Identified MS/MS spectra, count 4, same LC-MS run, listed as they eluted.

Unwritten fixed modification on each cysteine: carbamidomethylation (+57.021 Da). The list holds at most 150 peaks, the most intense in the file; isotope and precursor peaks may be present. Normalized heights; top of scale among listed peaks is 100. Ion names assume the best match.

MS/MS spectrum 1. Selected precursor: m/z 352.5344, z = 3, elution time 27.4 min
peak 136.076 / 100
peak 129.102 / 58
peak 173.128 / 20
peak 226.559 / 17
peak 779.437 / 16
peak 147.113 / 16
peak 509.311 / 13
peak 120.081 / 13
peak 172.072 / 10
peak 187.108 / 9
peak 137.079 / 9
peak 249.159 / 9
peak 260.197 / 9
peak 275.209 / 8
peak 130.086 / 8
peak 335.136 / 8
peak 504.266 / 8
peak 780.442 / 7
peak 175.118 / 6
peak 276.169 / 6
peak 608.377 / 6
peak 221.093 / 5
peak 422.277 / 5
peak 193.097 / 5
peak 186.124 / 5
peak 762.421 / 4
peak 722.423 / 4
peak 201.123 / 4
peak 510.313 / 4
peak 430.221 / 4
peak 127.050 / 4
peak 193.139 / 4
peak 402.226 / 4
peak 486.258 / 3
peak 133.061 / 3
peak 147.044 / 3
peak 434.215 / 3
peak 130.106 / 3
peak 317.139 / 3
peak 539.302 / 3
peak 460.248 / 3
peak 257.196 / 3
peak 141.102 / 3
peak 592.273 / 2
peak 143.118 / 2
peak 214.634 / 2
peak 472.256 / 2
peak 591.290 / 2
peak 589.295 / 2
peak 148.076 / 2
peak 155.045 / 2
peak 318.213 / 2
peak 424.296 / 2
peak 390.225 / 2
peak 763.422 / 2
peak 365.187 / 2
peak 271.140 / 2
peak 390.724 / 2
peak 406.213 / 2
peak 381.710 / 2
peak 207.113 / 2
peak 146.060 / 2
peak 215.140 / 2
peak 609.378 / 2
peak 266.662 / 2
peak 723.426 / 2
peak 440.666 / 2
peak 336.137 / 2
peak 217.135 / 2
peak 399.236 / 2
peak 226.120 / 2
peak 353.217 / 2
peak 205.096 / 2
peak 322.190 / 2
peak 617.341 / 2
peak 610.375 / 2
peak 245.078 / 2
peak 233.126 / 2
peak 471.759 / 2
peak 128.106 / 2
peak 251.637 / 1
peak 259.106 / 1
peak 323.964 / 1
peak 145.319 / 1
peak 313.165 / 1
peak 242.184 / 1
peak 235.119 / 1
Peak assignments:
147.113,y1
275.209,y2
422.277,y3
509.311,y4
608.377,y5
722.423,y6
779.437,y7
390.225,y7^2
471.759,y8^2
129.102,y1-18
130.086,y1-17
257.196,y2-18
762.421,y7-17
381.710,y7-17^2
249.159,a2
172.072,GN internal
187.108,VS internal
193.097,YG-28 internal
221.093,YG internal
271.140,GNV internal
276.169,FK internal
335.136,YGN internal
120.081,immonium F
136.076,immonium Y
130.106,y1-18 13C
137.079,immonium Y 13C
336.137,YGN internal 13C
390.724,y7^2 13C
510.313,y4 13C
609.378,y5 13C
723.426,y6 13C
763.422,y7-17 13C
780.442,y7 13C
Hits:
1. IYGNVSFKK, probability 0.99
Residues whose order the peaks leave open: none

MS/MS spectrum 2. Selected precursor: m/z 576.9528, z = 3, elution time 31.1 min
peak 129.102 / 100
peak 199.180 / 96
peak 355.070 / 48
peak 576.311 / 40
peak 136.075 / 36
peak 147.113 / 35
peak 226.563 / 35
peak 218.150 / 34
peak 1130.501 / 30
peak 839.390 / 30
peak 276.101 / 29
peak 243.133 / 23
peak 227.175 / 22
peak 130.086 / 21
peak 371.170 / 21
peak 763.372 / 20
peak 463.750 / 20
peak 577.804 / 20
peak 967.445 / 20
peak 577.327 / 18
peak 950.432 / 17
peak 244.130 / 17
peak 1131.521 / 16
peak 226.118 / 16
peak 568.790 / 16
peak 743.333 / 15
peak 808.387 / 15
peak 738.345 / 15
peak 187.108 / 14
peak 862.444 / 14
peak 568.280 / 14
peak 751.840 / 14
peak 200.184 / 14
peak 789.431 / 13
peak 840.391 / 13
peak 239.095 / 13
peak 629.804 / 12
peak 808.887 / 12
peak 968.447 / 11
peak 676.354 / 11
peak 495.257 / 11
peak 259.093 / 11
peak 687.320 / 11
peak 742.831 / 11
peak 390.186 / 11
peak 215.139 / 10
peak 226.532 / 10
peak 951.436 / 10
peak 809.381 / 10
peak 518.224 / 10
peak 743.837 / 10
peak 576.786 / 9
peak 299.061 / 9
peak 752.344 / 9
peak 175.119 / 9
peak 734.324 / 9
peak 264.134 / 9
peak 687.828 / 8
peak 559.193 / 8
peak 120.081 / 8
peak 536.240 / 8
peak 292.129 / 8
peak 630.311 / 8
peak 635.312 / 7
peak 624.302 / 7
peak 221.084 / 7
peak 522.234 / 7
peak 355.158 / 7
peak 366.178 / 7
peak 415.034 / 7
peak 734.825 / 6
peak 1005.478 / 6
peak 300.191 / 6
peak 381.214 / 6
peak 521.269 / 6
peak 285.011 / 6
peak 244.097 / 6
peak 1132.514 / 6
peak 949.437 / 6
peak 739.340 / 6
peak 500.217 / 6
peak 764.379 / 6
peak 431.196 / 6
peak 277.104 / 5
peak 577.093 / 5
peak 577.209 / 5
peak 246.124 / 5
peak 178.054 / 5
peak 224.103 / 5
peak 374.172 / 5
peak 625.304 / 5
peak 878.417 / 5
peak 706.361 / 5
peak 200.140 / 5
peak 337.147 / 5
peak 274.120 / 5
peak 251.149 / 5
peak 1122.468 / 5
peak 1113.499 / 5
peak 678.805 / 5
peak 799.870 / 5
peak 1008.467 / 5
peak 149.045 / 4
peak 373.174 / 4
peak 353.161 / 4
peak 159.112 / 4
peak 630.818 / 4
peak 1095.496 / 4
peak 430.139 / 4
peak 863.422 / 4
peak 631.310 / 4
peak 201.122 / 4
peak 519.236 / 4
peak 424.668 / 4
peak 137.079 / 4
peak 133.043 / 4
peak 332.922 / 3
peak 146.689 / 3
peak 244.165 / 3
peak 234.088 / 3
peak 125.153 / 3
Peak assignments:
147.113,y1
218.150,y2
381.214,y3
495.257,y4
624.302,y5
738.345,y6
839.390,y7
967.445,y8
1130.501,y9
629.804,y10^2
687.320,y11^2
751.840,y12^2
808.387,y13^2
227.175,b2
129.102,y1-18
130.086,y1-17
200.140,y2-18
201.122,y2-17
949.437,y8-18
950.432,y8-17
1113.499,y9-17
678.805,y11-17^2
742.831,y12-18^2
743.333,y12-17^2
799.870,y13-17^2
199.180,a2
355.158,EDK-18 internal
373.174,EDK internal
521.269,KYQT internal
136.075,immonium Y
137.079,immonium Y 13C
200.184,a2 13C
625.304,y5 13C
630.311,y10^2 13C
630.818,y10^2 13C2
687.828,y11^2 13C
743.837,y12-17^2 13C
752.344,y12^2 13C
808.887,y13^2 13C
809.381,y13^2 13C2
840.391,y7 13C
951.436,y8-17 13C
968.447,y8 13C
Hits:
1. LLEDKYQTNENYAK, probability 0.99
Residues whose order the peaks leave open: none

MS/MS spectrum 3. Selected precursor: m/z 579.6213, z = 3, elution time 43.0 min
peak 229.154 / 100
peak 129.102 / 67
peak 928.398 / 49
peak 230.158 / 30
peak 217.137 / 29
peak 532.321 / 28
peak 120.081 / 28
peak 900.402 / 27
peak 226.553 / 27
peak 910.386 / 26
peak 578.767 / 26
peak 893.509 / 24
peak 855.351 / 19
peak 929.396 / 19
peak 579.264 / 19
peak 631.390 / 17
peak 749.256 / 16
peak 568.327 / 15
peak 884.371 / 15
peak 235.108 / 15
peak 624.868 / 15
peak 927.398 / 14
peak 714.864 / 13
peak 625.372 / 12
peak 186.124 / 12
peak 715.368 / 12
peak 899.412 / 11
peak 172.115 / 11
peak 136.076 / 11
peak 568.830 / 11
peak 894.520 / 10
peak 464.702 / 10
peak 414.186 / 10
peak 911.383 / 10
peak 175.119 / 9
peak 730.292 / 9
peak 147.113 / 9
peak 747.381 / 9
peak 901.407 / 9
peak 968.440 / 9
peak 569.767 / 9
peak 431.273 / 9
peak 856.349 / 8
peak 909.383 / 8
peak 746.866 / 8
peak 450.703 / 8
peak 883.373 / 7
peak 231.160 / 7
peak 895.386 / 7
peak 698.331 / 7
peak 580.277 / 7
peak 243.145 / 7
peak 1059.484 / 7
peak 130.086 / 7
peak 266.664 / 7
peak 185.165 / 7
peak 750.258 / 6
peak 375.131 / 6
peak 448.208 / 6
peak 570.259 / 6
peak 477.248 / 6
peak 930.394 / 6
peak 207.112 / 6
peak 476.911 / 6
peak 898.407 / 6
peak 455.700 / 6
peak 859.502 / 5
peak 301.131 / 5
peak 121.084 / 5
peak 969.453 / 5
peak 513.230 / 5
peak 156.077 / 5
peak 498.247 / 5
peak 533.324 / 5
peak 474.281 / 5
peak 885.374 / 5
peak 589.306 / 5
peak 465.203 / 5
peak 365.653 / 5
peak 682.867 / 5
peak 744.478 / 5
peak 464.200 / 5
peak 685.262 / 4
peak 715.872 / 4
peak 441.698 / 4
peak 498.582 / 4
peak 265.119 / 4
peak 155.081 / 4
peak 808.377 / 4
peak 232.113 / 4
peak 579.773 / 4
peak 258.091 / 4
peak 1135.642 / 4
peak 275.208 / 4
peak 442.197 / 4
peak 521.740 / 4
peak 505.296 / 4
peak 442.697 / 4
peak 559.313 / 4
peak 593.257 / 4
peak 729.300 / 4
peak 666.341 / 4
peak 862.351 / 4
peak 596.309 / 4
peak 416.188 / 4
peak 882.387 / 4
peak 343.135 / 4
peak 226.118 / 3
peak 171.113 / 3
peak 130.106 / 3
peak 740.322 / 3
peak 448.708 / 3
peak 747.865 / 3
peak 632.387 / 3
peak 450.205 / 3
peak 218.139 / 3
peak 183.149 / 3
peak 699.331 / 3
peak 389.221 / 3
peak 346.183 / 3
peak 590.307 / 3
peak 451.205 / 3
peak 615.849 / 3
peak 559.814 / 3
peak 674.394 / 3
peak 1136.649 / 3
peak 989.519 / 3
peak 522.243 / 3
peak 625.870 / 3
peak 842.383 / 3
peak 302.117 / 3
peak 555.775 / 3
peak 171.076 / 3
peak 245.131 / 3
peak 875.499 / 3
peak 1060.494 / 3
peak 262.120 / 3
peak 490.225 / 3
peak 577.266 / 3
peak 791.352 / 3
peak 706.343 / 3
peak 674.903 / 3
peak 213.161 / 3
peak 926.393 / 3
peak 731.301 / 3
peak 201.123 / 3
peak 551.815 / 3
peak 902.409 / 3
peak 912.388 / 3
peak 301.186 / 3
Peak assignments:
175.119,y1
431.273,y4
532.321,y5
266.664,y5^2
631.390,y6
744.478,y7
859.502,y8
596.309,y12^2
698.331,y14^2
746.866,y15^2
498.247,y15^3
245.131,b2
989.519,y9-17
666.341,y14-64^2
714.864,y15-64^2
217.137,a2
218.139,a2 13C
498.582,y15^3 13C
533.324,y5 13C
715.368,y15-64^2 13C
715.872,y15-64^2 13C2
Hits:
1. MIPGM(ox)GGAM(ox)DLVTGAKR, probability 0.90
Residues whose order the peaks leave open: M1-I2, G4-M5, G6-M9, G14-K16

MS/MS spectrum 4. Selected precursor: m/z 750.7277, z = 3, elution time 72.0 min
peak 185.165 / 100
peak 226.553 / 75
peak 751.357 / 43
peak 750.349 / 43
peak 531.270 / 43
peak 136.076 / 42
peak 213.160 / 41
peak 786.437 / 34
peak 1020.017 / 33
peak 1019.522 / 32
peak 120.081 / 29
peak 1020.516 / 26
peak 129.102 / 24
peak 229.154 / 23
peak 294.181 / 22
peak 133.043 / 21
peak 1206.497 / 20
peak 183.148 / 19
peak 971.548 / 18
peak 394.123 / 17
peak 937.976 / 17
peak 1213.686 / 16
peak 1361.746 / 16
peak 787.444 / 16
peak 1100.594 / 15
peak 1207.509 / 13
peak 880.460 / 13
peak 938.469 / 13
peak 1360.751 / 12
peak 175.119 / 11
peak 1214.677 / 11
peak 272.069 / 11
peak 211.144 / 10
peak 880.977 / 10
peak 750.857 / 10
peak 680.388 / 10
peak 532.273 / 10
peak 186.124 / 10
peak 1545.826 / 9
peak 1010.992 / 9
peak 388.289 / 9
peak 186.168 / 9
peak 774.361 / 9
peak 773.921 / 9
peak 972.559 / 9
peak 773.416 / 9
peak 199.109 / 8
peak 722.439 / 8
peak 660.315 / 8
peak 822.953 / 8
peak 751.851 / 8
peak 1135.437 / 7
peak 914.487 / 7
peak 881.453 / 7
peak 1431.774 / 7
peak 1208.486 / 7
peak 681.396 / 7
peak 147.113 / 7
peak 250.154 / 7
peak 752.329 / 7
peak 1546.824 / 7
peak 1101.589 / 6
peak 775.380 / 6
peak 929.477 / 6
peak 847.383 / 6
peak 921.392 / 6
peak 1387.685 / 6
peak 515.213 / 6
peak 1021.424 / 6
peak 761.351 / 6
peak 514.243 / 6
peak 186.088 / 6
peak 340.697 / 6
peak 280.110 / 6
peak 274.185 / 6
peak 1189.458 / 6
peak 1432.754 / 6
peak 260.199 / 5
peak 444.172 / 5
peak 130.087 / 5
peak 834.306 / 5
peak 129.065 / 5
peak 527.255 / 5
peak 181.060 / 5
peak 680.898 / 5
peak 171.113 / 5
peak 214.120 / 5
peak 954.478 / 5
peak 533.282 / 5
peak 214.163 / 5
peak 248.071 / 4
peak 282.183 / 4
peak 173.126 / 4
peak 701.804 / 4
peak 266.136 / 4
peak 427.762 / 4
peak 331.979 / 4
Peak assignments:
147.113,y1
260.199,y2
388.289,y3
786.437,y7
971.548,y9
1100.594,y10
1213.686,y11
1360.751,y12
1431.774,y13
1545.826,y14
773.416,y14^2
822.953,y15^2
880.460,y16^2
937.976,y17^2
1019.522,y18^2
213.160,b2
129.102,y1-18
130.087,y1-17
929.477,y17-17^2
1010.992,y18-17^2
185.165,a2
186.088,NA internal
186.124,GK internal
214.120,VN internal
394.123,YDD internal
444.172,DDVN internal
120.081,immonium F
136.076,immonium Y
186.168,a2 13C
214.163,b2 13C
773.921,y14^2 13C
787.444,y7 13C
972.559,y9 13C
1020.017,y18^2 13C
1020.516,y18^2 13C2
1101.589,y10 13C
1361.746,y12 13C
1546.824,y14 13C
Hits:
1. LVYDDVNAFLEGKPEGDKLK, probability 0.99
Residues whose order the peaks leave open: L1-V2, G12-K13, P14-D17

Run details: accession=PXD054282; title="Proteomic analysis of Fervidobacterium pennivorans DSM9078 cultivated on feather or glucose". The sample comes from Fervidobacterium pennivorans DSM 9078. Recorded for this sample: strain: DSM 9078; genome: CP003260. For digestion, trypsin was used. Spectra from Orbitrap Exploris 480.